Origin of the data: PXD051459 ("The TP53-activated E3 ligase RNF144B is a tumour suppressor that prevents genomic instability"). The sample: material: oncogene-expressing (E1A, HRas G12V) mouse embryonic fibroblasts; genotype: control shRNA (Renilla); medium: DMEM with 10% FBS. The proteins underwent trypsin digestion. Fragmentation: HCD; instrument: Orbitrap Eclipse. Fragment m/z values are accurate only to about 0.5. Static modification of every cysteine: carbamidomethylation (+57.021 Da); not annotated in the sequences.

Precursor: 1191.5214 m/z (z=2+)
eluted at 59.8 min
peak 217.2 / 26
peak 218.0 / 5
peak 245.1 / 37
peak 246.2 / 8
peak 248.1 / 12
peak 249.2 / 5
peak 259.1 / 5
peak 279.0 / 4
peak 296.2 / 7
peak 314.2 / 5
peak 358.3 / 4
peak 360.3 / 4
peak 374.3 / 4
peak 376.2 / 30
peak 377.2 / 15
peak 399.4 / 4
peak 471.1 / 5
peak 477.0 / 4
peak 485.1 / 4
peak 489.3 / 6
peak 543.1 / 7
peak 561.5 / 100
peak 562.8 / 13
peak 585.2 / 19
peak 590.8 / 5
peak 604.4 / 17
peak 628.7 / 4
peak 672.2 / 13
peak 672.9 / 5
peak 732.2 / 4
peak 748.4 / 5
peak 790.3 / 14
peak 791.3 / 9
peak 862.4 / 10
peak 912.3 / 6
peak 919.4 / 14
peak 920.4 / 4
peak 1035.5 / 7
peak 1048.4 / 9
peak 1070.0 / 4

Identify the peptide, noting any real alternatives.
PFMLDEEGDAQTEETQPSETK (prob. 99%)

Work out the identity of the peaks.
ion	m/z
a2	217.2
b2	245.1
y2	248.1
b3-H2O	358.3
y3-NH3	360.3
b3	376.2
b4-H2O	471.1
b4	489.3
y5	561.5
b5	604.4
y6-NH3	672.2
y7	790.3
b7	862.4
b8 or y8	919.4
y9	1048.4

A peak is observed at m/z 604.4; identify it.
The peak at m/z 604.4 comes from b5, that is, the first 5 residues (PFMLD), charge 1+.